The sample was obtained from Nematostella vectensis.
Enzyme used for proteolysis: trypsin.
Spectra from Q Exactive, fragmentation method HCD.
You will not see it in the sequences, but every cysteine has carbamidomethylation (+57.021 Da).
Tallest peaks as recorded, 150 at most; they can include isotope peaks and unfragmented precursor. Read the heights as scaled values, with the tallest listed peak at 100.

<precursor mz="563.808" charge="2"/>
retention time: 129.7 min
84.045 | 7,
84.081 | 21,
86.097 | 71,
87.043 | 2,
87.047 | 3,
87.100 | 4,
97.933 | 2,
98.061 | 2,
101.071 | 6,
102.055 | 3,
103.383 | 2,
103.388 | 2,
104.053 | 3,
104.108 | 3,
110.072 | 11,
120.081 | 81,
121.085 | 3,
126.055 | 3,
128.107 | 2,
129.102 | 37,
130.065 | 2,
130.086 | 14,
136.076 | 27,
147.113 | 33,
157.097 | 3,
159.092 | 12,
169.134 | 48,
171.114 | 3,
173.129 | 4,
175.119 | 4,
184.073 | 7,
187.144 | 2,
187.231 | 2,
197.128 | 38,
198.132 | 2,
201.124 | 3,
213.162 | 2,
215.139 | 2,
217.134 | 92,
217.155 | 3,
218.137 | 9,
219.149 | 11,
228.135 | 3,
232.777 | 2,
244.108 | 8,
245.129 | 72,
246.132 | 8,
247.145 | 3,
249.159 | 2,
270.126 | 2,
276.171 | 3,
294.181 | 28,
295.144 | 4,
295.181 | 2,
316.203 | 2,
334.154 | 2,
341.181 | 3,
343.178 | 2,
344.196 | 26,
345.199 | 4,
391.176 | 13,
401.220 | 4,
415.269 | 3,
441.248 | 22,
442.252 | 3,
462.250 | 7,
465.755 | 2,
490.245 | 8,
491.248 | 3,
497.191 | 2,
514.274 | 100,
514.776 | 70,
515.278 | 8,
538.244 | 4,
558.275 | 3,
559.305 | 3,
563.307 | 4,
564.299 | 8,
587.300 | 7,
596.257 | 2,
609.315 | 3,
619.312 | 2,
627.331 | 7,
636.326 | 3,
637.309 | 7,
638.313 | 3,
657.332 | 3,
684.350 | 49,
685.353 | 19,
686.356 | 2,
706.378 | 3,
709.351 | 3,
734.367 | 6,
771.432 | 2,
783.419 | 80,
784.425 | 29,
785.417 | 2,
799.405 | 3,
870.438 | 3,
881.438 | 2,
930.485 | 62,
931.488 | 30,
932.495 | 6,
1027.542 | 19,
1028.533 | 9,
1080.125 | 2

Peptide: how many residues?
It has 9 residues.

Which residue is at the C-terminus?
Lysine (K)

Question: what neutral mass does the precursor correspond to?
1125.601 Da, i.e. (m/z − 1.00728) × 2.

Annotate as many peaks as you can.
y1 at 147.113, y2 at 294.181, y3 at 441.248, y4 at 627.331, y5 at 684.350, y6 at 783.419, y7 at 930.485, y8 at 1027.542, y8^2+ at 514.274, b2 at 197.128, b3 at 344.196, y1-18 at 129.102, y1-17 at 130.086, y2-18 at 276.171, y4-18 at 609.315, a2 at 169.134, a3 at 316.203, internal VG at 157.097, internal PF-28 at 217.134, internal FV-28 at 219.149, internal GW at 244.108, internal PF at 245.129, internal FV at 247.145, internal FF at 295.144, internal WF at 334.154, internal VGW at 343.178, internal GWF at 391.176, internal PFVG at 401.220, internal FVGW at 490.245, internal GWFF at 538.244, internal PFVGW at 587.300, internal PFVGWF at 734.367, imm K-17 at 84.081, imm F at 120.081, imm W at 159.092, imm F M+1 at 121.085, b2 M+1 at 198.132, internal PF-28 M+1 at 218.137, internal PF M+1 at 246.132, b3 M+1 at 345.199, y3 M+1 at 442.252, internal FVGW M+1 at 491.248, y8^2+ M+1 at 514.776, y8^2+ M+2 at 515.278, y5 M+1 at 685.353, y5 M+2 at 686.356, y6 M+1 at 784.425, y7 M+1 at 931.488, y7 M+2 at 932.495

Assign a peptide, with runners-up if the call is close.
VPFVGWFFK, very high, 99%

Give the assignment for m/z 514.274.
m/z 514.274 corresponds to y8^2+, i.e. the last 8 residues (PFVGWFFK), charge 2+.

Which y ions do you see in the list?
y1, y2, y3, y4, y5, y6, y7 and y8.

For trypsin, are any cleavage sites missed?
No missed sites.

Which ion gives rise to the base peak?
At m/z 514.274: y8^2+, corresponding to the last 8 residues (PFVGWFFK), charge 2+.